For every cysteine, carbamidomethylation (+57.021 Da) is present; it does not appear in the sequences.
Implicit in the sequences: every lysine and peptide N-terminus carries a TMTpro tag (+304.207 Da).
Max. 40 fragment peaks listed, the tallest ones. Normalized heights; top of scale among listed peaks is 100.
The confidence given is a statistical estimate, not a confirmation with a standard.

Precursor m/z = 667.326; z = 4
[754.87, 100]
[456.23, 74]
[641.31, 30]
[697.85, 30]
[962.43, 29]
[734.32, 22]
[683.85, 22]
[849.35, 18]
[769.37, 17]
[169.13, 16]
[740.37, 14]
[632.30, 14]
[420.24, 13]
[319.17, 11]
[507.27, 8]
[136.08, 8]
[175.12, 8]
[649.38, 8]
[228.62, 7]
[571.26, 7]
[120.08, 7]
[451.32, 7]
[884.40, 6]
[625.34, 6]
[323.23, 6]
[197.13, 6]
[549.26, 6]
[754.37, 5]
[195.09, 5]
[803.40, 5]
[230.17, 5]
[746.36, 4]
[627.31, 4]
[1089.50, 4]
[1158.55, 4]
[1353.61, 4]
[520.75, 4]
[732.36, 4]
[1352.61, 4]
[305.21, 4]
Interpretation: DSFDDRGPSLNPVLDYDHGSR (99%)
Modified residues: only the fixed ones | Theoretical neutral mass: 2665.2693 Da | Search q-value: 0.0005 | Observed mass: 2665.275 Da | Order taken from the database: F3-D4, P8-S9, G19-S20
Annotated peaks:
y1 +R 175.12
y3 +GS 319.17
y4 +H 456.23
y4++ 228.62
y5 +D 571.26
y6 +Y 734.32
y7 +D 849.35
y8 +L 962.43
y10 +PV 1158.55
b1 +D 420.24
b2 +S 507.27
b4 +FD 769.37
b5 +D 884.40
b6++ +R 520.75
b7++ +G 549.26
b9++ +PS 641.31
b10++ +L 697.85
b11++ +N 754.87
b12++ +P 803.40
b9-H2O++ 632.30
b11-NH3++ 746.36
internal-PV-CO 169.13
internal-HG 195.09
internal-PV 197.13
imm(F) 120.08
imm(Y) 136.08
tag ion 305.21

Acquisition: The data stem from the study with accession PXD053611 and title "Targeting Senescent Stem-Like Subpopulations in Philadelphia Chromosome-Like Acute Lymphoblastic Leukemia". The sample derives from Mus musculus. Conditions of this sample: run type: fraction series; material: leukemia cells from xenograft; health: CRLF2-rearranged Ph-like B-cell acute lymphoblastic leukemia; treatment: ruxolitinib in vivo; extract: TiO2 phosphopeptide enrichment; mixed channels: ruxolitinib 0, 3, 7, 28, 56 days in two xenograft models; fraction: 18. Proteins were digested with trypsin. Fragment spectra were generated by HCD and measured on Q Exactive HF.